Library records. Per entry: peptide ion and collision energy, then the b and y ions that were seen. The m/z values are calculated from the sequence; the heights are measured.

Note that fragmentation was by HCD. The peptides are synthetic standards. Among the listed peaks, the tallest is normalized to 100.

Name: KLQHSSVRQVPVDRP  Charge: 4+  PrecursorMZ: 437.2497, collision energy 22
[116.071, 3] "y(1)"
[254.156, 39] "b(4) 2+"
[272.172, 16] "y(2)"
[292.164, 75] "y(5) 2+"
[297.672, 16] "b(5) 2+"
[312.851, 4] "b(8) 3+"
[341.188, 4] "b(6) 2+"
[355.537, 10] "b(9) 3+"
[355.877, 4] "y(9) 3+"
[370.245, 4] "b(3)"
[387.199, 54] "y(3)"
[388.560, 89] "b(10) 3+"
[413.898, 3] "y(11) 3+"
[420.911, 13] "b(11) 3+"
[453.933, 5] "b(12) 3+"
[459.585, 15] "y(12) 3+"
[468.772, 5] "b(8) 2+"
[483.778, 3] "y(8) 2+"
[486.267, 42] "y(4)"
[492.276, 5] "b(13) 3+"
[502.271, 11] "y(13) 3+"
[507.304, 13] "b(4)"
[532.802, 20] "b(9) 2+"
[533.312, 18] "y(9) 2+"
[539.966, 89] "y(14) 3+"
[544.309, 2] "b(14) 3+"
[576.828, 59] "y(10) 2+"
[582.336, 89] "b(10) 2+"
[583.320, 100] "y(5)"
[620.344, 89] "y(11) 2+"
[688.873, 10] "y(12) 2+"

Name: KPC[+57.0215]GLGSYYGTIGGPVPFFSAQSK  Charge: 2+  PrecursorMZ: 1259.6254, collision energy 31
[226.155, 6] "b(2)"
[234.145, 9] "y(2)"
[362.203, 14] "y(3)"
[386.186, 4] "b(3)"
[433.241, 15] "y(4)"
[520.273, 27] "y(5)"
[556.291, 10] "b(5)"
[613.313, 7] "b(6)"
[649.316, 2] "b(12) 2+"
[667.341, 19] "y(6)"
[700.345, 5] "b(7)"
[804.398, 4] "b(16) 2+"
[814.409, 5] "y(7)"
[863.408, 11] "b(8)"
[911.462, 100] "y(8)"
[1010.531, 2] "y(9)"
[1026.471, 14] "b(9)"
[1083.493, 4] "b(10)"
[1107.583, 8] "y(10)"
[1147.052, 2] "y(22) 2+"
[1164.605, 11] "y(11)"
[1184.541, 10] "b(11)"
[1186.573, 3] "b(23) 2+"
[1195.578, 13] "y(23) 2+"
[1221.626, 31] "y(12)"
[1297.625, 24] "b(12)"
[1334.710, 6] "y(13)"
[1354.646, 10] "b(13)"
[1411.667, 12] "b(14)"
[1435.758, 2] "y(14)"
[1492.779, 10] "y(15)"
[1607.789, 36] "b(16)"
[1655.843, 3] "y(16)"
[1851.910, 2] "b(18)"
[1905.938, 2] "y(18)"
[1962.960, 2] "y(19)"
[1998.978, 3] "b(19)"

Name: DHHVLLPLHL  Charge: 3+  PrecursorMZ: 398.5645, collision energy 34
[132.102, 3] "y(1)"
[195.580, 3] "b(3) 2+"
[240.152, 11] "y(4) 2+"
[245.114, 5] "b(4) 2+"
[253.093, 21] "b(2)"
[269.161, 100] "y(2)"
[301.656, 6] "b(5) 2+"
[358.198, 3] "b(6) 2+"
[382.245, 13] "y(3)"
[390.152, 89] "b(3)"
[406.724, 3] "b(7) 2+"
[479.298, 40] "y(4)"
[489.220, 62] "b(4)"
[592.382, 8] "y(5)"
[602.305, 24] "b(5)"
[705.466, 1] "y(6)"
[715.389, 7] "b(6)"

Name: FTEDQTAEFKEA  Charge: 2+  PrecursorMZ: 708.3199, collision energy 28
[219.098, 18] "y(2)"
[249.123, 100] "b(2)"
[347.193, 79] "y(3)"
[378.166, 10] "b(3)"
[493.193, 29] "b(4)"
[494.261, 68] "y(4)"
[584.262, 7] "y(10) 2+"
[621.251, 18] "b(5)"
[623.304, 43] "y(5)"
[634.786, 17] "y(11) 2+"
[663.796, 23] "b(11) 2+"
[694.341, 56] "y(6)"
[722.299, 15] "b(6)"
[793.336, 8] "b(7)"
[795.388, 53] "y(7)"
[922.379, 19] "b(8)"
[923.447, 30] "y(8)"
[1038.474, 63] "y(9)"
[1069.447, 14] "b(9)"
[1167.516, 98] "y(10)"
[1197.542, 4] "b(10)"
[1268.564, 29] "y(11)"

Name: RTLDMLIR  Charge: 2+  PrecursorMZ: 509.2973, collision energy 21
[175.119, 30] "y(1)"
[365.699, 4] "b(6) 2+"
[486.267, 98] "b(4)"
[532.328, 100] "y(4)"
[730.392, 12] "b(6)"
[843.476, 32] "b(7)"
[861.486, 10] "y(7)"

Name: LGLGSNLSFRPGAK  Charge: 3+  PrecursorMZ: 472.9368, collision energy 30
[147.113, 18] "y(1)"
[171.113, 25] "b(2)"
[284.197, 4] "b(3)"
[372.224, 11] "y(4)"
[495.280, 7] "y(9) 2+"
[528.325, 4] "y(5)"
[538.796, 16] "y(10) 2+"
[542.293, 8] "b(6)"
[567.307, 76] "y(11) 2+"
[623.849, 39] "y(12) 2+"
[652.359, 100] "y(13) 2+"
[675.394, 9] "y(6)"
[762.426, 26] "y(7)"
[875.510, 6] "y(8)"
[1133.606, 4] "y(11)"

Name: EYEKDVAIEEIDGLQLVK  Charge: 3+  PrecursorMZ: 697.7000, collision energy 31
[147.113, 50] "y(1)"
[246.181, 25] "y(2)"
[293.113, 8] "b(2)"
[359.265, 21] "y(3)"
[487.324, 24] "y(4)"
[539.259, 10] "b(9) 2+"
[657.429, 54] "y(6)"
[746.346, 13] "b(13) 2+"
[764.346, 8] "b(6)"
[772.456, 100] "y(7)"
[835.383, 53] "b(7)"
[885.540, 39] "y(8)"
[948.467, 13] "b(8)"
[1014.583, 21] "y(9)"
[1077.510, 8] "b(9)"
[1143.626, 12] "y(10)"
[1206.552, 11] "b(10)"

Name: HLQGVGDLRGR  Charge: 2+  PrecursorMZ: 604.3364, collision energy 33
[175.119, 30] "y(1)"
[232.140, 15] "y(2)"
[251.150, 100] "b(2)"
[379.209, 9] "b(3)"
[479.265, 20] "y(9) 2+"
[501.326, 55] "y(4)"
[535.299, 9] "b(5)"
[535.807, 33] "y(10) 2+"
[673.374, 16] "y(6)"
[707.347, 35] "b(7)"
[829.464, 20] "y(8)"
[957.522, 39] "y(9)"
[1070.607, 9] "y(10)"

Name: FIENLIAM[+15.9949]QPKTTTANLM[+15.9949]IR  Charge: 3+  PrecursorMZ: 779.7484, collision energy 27
[175.119, 2] "y(1)"
[261.160, 41] "b(2)"
[288.203, 1] "y(2)"
[390.202, 12] "b(3)"
[435.238, 1] "y(3)"
[504.245, 14] "b(4)"
[548.323, 1] "y(4)"
[582.824, 1] "y(10) 2+"
[617.329, 21] "b(5)"
[631.350, 10] "y(11) 2+"
[662.365, 3] "y(5)"
[695.380, 4] "y(12) 2+"
[730.413, 4] "b(6)"
[733.403, 3] "y(6)"
[752.397, 3] "b(13) 2+"
[768.897, 17] "y(13) 2+"
[801.451, 1] "b(7)"
[804.416, 77] "y(14) 2+"
[834.450, 4] "y(7)"
[860.958, 100] "y(15) 2+"
[917.500, 23] "y(16) 2+"
[935.498, 3] "y(8)"
[948.486, 1] "b(8)"
[974.521, 39] "y(17) 2+"
[1036.546, 4] "y(9)"
[1039.043, 86] "y(18) 2+"
[1076.544, 1] "b(9)"
[1095.585, 4] "y(19) 2+"
[1261.693, 8] "y(11)"
[1389.752, 2] "y(12)"
[1607.824, 1] "y(14)"

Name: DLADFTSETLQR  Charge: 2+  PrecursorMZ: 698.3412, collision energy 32
[175.119, 15] "y(1)"
[229.118, 98] "b(2)"
[300.155, 23] "b(3)"
[303.178, 13] "y(2)"
[415.182, 22] "b(4)"
[416.262, 9] "y(3)"
[417.719, 1] "y(7) 2+"
[491.254, 1] "y(8) 2+"
[517.309, 25] "y(4)"
[562.251, 4] "b(5)"
[646.352, 20] "y(5)"
[663.298, 3] "b(6)"
[733.384, 74] "y(6)"
[834.432, 100] "y(7)"
[981.500, 67] "y(8)"
[1096.527, 74] "y(9)"
[1167.564, 54] "y(10)"

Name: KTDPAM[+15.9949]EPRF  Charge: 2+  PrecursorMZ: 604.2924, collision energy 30
[166.086, 2] "y(1)"
[230.150, 13] "b(2)"
[345.177, 71] "b(3)"
[419.240, 53] "y(3)"
[432.208, 22] "y(7) 2+"
[442.230, 1] "b(4)"
[489.721, 7] "y(8) 2+"
[513.267, 2] "b(5)"
[521.753, 5] "b(9) 2+"
[540.245, 2] "y(9) 2+"
[548.283, 6] "y(4)"
[660.302, 2] "b(6)"
[695.318, 4] "y(5)"
[766.355, 5] "y(6)"
[789.345, 16] "b(7)"
[863.408, 100] "y(7)"
[978.435, 26] "y(8)"
[1079.483, 27] "y(9)"